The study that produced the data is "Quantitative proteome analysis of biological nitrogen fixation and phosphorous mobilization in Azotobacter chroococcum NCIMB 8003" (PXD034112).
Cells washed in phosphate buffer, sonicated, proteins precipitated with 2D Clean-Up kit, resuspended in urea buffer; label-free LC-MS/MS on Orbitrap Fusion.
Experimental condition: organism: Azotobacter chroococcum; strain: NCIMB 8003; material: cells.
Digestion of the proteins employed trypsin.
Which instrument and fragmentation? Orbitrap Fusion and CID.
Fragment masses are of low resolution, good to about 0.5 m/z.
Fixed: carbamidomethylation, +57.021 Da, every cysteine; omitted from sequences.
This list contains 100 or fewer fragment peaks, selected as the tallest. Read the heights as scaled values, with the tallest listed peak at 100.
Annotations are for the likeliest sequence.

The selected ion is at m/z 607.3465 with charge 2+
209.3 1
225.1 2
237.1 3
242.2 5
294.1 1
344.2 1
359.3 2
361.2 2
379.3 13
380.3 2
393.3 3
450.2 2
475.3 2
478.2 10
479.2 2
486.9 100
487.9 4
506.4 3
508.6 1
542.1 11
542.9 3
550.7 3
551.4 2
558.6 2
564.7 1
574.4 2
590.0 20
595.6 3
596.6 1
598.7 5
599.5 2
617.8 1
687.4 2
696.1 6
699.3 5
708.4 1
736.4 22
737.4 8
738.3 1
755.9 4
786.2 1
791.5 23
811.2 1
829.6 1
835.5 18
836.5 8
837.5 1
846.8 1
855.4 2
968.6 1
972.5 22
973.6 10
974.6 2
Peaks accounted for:
506.4  y4+
736.4  y6+ +ET
835.5  y7+ +V
972.5  y8+ +H
486.9  y8++
242.2  b2+ +IQ
379.3  b3+ +H
478.2  b4+ +V
225.1  b2-NH3+
380.3  b3+ isotope
479.2  b4+ isotope
737.4  y6+ isotope
836.5  y7+ isotope
973.6  y8+ isotope
Call: IQHVETFLAR (0.99)
Mods: none
Elemental formula: C55H88N16O15
Monoisotopic mass: 1212.6615 Da
Measured neutral mass: 1212.678 Da